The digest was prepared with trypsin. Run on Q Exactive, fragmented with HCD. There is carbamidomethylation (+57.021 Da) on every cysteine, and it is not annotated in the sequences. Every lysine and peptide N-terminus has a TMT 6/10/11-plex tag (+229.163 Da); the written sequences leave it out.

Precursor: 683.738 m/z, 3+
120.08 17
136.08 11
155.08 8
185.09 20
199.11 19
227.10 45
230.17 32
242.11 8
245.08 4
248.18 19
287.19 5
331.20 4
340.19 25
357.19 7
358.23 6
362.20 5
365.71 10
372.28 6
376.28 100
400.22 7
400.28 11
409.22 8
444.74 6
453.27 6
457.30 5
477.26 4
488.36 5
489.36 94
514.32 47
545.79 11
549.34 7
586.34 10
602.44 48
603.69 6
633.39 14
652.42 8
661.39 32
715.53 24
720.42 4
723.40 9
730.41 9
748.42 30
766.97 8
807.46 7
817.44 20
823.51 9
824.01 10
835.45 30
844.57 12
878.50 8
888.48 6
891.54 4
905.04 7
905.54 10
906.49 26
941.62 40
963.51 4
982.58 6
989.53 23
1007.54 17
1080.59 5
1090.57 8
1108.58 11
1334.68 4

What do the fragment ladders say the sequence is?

The 3+ precursor at m/z 683.738 corresponds to a neutral mass of 2048.192 Da.

y series from the C-terminal end, starting value H2O + H+ (19.018):
y1 376.28: +357.26 = K(+229.16)
y2 489.36: +113.08 = L/I
y3 602.44: +113.08 = L/I
y4 715.53: +113.09 = L/I
y5 844.57: +129.04 = E
y6 941.62: +97.05 = P
Between the last y ion and the whole peptide (MH+): 1107.58 = an unassigned stretch

b ions: N-terminus first, starting mass one proton (1.007):
b1 287.19: +286.18 = G with the terminal +229.16
b2 400.28: +113.09 = L/I
b3 514.32: +114.04 = N
b4 661.39: +147.07 = F
b5 748.42: +87.03 = S
b6 835.45: +87.03 = S
b7 906.49: +71.04 = A
b8 1007.54: +101.05 = T
b9 1108.58: +101.04 = T
b11 1334.68: +226.10 = a gap that could be E + P

This spectrum was matched to GLNFSSATTPELLLK, which has a computed mass of 2048.192 Da. The ladders do not distinguish L from I.

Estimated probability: 0.99
Annotated peaks: 120.08 (imm(F)) | 199.11 (int TP) | 227.10 (int PE) | 230.17 (tag ion) | 287.19 (b(1)) | 340.19 (int PEL) | 372.28 (a(2)) | 376.28 (y(1)) | 400.28 (b(2)) | 453.27 (int PELL) | 489.36 (y(2)) | 514.32 (b(3)) | 602.44 (y(3)) | 633.39 (a(4)) | 661.39 (b(4)) | 715.53 (y(4)) | 720.42 (a(5)) | 730.41 (b(5)-18) | 748.42 (b(5)) | 807.46 (a(6)) | 817.44 (b(6)-18) | 835.45 (b(6)) | 844.57 (y(5)) | 878.50 (a(7)) | 888.48 (b(7)-18) | 906.49 (b(7)) | 941.62 (y(6)) | 989.53 (b(8)-18) | 1007.54 (b(8)) | 1080.59 (a(9)) | 1090.57 (b(9)-18) | 1108.58 (b(9)) | 1334.68 (b(11))